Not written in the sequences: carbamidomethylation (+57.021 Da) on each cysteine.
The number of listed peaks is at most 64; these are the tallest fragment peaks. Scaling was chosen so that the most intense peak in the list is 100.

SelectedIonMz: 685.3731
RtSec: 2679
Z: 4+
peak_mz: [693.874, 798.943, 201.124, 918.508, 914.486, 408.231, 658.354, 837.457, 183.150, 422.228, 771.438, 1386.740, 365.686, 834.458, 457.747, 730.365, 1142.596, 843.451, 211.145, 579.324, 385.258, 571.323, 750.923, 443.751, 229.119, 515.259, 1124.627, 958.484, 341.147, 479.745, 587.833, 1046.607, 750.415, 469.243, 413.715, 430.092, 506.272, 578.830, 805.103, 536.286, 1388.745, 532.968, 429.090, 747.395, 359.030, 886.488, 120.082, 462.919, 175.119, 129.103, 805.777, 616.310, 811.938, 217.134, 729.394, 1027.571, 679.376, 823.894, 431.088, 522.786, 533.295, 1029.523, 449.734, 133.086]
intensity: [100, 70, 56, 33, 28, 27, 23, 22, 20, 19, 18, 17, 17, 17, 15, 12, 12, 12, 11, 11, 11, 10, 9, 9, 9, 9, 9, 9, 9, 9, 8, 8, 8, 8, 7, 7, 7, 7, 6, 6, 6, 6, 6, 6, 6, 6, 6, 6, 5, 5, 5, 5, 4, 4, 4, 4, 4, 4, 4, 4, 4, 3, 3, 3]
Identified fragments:
ion	m/z
immonium F	120.08
y1	175.12
internal LP-CO	183.15
a2	201.12
internal LP	211.15
b2	229.12
internal PDQ	341.15
y3	385.26
b7-H2O²⁺	413.72
y12³⁺	462.92
internal PDQK	469.24
b8²⁺	479.75
y14³⁺	532.97
b9²⁺	536.29
y5	571.32
y10-H2O²⁺	578.83
y10-NH3²⁺	579.32
y10²⁺	587.83
internal PDQKF	616.31
y6	658.35
internal PLPDQK	679.38
y12²⁺	693.87
internal PDQKFL	729.39
internal PFTRNN	730.37
y13²⁺	750.42
y13²⁺ M+1	750.92
y7	771.44
y14²⁺	798.94
y21³⁺	805.10
y15²⁺	834.46
y22³⁺	837.46
y8	918.51
b8	958.48
y9	1046.61
y20-H2O²⁺	1124.63
b10	1142.60
y12	1386.74
Ranked matches:
#1 DLPFTRNNLAPLPDQKFLSGEPLR (confident)
Mods: none
Formula: C124H196N34O36
Calculated monoisotopic mass: 2737.4551 Da
Matched intensity: 72%
Organism: Homo sapiens
Order taken from the database: D1-L2, F4-N8, P13-D14, G20-E21, P22-L23

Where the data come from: The sample was obtained from Homo sapiens. Proteins were subjected to digestion with trypsin. The experiment used HCD for fragmentation.